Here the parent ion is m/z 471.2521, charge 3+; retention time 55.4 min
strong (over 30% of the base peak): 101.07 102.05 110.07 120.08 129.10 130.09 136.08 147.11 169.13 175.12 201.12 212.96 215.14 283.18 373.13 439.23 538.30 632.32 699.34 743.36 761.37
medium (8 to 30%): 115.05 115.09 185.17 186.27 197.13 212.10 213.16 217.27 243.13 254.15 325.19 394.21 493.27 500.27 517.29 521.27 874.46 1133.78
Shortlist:
1. GGPVQVLEDQELK (prob. 99%)
Mods: none | Chemical formula: C61H102N16O22 | Theoretical neutral mass: 1410.7355 Da | Share of listed intensity explained: 52% | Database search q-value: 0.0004 | Protein's organism: Bos taurus | Observed mass: 1410.734 Da | Residues the ladder does not order: V4-Q5, Q10-L12
Fragment ions: 147.11 -> y1 +K | 517.29 -> y4 +QEL | 632.32 -> y5 +D | 761.37 -> y6 +E | 874.46 -> y7 +L | 115.05 -> b2 +GG | 212.10 -> b3 +P | 439.23 -> b5 +VQ | 538.30 -> b6 +V | 129.10 -> y1-H2O | 130.09 -> y1-NH3 | 500.27 -> y4-NH3 | 743.36 -> y6-H2O | 521.27 -> b6-NH3 | 254.15 -> internal GPV | 325.19 -> internal PVQ | 373.13 -> internal EDQ | 101.07 -> Q immonium | 102.05 -> E immonium

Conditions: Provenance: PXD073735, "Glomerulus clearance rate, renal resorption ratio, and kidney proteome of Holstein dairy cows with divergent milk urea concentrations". The origin of the sample is Bos taurus. Proteins were subjected to digestion with trypsin. Instrument: Q Exactive HF.